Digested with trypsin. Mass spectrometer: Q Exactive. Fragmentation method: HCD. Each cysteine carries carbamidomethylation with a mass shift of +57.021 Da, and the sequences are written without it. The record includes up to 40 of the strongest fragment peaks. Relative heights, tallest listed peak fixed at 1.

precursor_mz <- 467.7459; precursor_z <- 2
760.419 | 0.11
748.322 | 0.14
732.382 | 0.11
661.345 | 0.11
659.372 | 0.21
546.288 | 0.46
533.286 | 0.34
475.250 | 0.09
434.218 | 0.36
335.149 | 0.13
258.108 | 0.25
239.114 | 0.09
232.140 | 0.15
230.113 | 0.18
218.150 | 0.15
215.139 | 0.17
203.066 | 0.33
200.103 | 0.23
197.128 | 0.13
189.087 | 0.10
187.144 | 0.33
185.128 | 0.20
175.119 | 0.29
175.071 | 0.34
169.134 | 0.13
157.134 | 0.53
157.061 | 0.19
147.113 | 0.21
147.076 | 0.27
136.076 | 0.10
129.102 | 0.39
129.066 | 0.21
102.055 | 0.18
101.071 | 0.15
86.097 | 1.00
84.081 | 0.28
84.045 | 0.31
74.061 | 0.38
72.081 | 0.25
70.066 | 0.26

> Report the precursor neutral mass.
With 1.00728 as the proton mass, (m/z − 1.00728) × 2 = 933.477 Da.

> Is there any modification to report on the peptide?
Nope.

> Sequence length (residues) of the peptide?
9 residues.

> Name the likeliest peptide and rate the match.
* SSTLAQEAK, 0.99

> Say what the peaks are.
74.061  immonium T
84.045  immonium E-H2O
84.081  immonium K-NH3
86.097  immonium L/I
101.071  immonium Q
102.055  immonium E
129.102  y1-H2O
147.076  a2
147.113  y1
157.061  b2-H2O
175.071  b2
218.150  y2
258.108  b3-H2O
475.250  y4
546.288  y5
659.372  y6
760.419  y7